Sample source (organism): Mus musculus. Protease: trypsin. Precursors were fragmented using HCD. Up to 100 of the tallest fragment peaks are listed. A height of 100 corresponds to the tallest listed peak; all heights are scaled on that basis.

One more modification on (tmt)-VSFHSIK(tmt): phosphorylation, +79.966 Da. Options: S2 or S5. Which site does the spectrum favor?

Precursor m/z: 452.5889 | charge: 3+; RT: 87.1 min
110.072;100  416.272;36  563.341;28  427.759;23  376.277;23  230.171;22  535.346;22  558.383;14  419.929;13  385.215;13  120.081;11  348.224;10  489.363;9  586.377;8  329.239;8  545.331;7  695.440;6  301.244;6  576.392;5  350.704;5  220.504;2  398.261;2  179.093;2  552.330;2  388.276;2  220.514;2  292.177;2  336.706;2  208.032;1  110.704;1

Site: S5. Peptide: (tmt)-VSFHS(ph)IK(tmt). When tested against b4++ at 350.704, b2 at 416.272 and b3 at 563.341, the placement at S5 holds and the placement at S2 does not.

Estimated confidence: 99%
Explained peaks: {"110.072": "immonium H", "120.081": "immonium F", "230.171": "cleaved tag", "301.244": "a1", "329.239": "b1", "348.224": "y4-H3PO4++", "350.704": "b4++", "376.277": "y1", "385.215": "b5-H3PO4++", "388.276": "a2", "398.261": "b2-H2O", "416.272": "b2", "419.929": "prec-H3PO4+++", "489.363": "y2", "535.346": "a3", "545.331": "b3-H2O", "558.383": "y3-H3PO4", "563.341": "b3", "695.440": "y4-H3PO4"}